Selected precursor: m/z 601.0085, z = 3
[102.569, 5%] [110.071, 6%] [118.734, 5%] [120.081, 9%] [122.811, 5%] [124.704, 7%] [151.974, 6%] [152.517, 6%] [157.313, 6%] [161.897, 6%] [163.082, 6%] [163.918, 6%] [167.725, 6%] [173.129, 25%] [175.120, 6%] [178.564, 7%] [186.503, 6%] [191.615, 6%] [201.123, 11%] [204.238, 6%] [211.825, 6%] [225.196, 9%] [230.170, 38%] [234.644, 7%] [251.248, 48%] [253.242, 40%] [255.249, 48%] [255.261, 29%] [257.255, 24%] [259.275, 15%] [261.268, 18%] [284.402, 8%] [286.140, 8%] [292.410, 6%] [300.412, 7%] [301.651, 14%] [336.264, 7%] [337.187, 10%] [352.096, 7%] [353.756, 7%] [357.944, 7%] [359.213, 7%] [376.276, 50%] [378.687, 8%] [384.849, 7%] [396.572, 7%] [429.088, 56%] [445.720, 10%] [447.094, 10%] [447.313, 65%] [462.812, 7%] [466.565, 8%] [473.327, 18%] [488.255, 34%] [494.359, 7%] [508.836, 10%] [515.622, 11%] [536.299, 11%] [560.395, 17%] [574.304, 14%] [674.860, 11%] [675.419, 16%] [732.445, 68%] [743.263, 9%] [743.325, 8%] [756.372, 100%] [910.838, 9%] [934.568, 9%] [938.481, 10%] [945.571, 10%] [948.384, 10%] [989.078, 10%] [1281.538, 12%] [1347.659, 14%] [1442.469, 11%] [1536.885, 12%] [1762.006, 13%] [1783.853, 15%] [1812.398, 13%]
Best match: [TMT6plex]-EENPGISIGDIAK[TMT6plex] [very high]
Calculated mass: 1800.0035 Da | Explained intensity: 35% | Bonds covered: 8 of 12 | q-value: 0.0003 | Protein: High mobility group protein B2 (A0A3Q2DWK4) | Position in protein: 115-127 | Protein's organism: Cyprinodon variegatus | Stretches of unproven order: N3-G5, I6-I8
Ion assignments: 756.37 -> b5, 732.45 -> y5, 447.31 -> y2, 376.28 -> y1, 230.17 -> tag ion, 488.26 -> b2, 560.40 -> y3, 675.42 -> y4, 574.30 -> a3, 938.48 -> b7-H2O, 286.14 -> int(IGD), 359.21 -> b1

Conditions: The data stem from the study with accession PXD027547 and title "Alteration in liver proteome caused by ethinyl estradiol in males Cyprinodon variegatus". The origin of the sample is Cyprinodon variegatus. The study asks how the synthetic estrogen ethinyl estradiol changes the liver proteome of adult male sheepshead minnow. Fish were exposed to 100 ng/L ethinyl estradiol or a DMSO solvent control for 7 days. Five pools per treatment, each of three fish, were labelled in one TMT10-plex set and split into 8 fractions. Sample details: run type: fraction series; material: liver; sex: male; TMT mix: 5 ethinyl estradiol 100 ng/L pools and 5 solvent control (DMSO) pools; time: 7 days exposure. The protein sample was treated with trypsin for digestion. These spectra were measured on LTQ Orbitrap Elite.